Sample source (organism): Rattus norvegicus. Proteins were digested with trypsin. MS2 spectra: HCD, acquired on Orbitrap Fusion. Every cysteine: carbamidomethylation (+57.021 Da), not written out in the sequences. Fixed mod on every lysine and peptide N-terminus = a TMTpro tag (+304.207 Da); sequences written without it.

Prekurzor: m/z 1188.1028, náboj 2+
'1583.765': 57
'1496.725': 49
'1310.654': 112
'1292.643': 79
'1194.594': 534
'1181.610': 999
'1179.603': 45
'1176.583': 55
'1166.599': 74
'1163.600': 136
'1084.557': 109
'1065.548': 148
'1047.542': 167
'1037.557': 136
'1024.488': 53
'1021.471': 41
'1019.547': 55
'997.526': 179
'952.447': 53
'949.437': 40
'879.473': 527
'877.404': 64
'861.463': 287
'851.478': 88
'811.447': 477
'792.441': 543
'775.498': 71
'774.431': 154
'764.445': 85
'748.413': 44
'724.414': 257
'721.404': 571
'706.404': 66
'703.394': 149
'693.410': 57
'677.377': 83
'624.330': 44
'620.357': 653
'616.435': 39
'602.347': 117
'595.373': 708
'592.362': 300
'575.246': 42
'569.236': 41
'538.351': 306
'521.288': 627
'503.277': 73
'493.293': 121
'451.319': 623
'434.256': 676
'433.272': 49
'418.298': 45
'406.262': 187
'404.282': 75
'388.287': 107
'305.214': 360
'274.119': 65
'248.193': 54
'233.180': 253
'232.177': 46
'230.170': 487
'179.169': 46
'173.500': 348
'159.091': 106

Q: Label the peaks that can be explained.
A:
| m/z | ion |
|---|---|
| 451.319 | y1 +K |
| 538.351 | y2 +S |
| 595.373 | y3 +G |
| 724.414 | y4 +E |
| 811.447 | y5 +S |
| 997.526 | y6 +W |
| 1084.557 | y7 +S |
| 1181.610 | y8 +P |
| 1310.654 | y9 +E |
| 1496.725 | y10 +W |
| 1583.765 | y11 +S |
| 434.256 | b1 +E |
| 521.288 | b2 +S |
| 620.357 | b3 +V |
| 721.404 | b4 +T |
| 792.441 | b5 +A |
| 879.473 | b6 +S |
| 1065.548 | b7 +W |
| 1194.594 | b8 +E |
| 706.404 | y4-18 |
| 1163.600 | y8-18 |
| 1292.643 | y9-18 |
| 503.277 | b2-18 |
| 602.347 | b3-18 |
| 703.394 | b4-18 |
| 774.431 | b5-18 |
| 861.463 | b6-18 |
| 1047.542 | b7-18 |
| 1176.583 | b8-18 |
| 406.262 | a1 |
| 493.293 | a2 |
| 592.362 | a3 |
| 693.410 | a4 |
| 764.445 | a5 |
| 851.478 | a6 |
| 1037.557 | a7 |
| 1166.599 | a8 |
| 274.119 | SW internal |
| 159.091 | W immonium |
| 305.214 | cleaved tag |

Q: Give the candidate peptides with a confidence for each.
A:
  ESVTASWEPSWSEGSK [99%]

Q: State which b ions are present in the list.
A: b1, b2, b3, b4, b5, b6, b7 and b8.

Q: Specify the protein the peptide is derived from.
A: LIM domain 7 (Lmo7, A0ABK0LP56), residues 1320 to 1335; number of other genes with the same peptide: 1.

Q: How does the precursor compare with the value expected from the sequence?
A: Calc. m/z 1188.1042, error -1.2 ppm.

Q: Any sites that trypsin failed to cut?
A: No missed sites.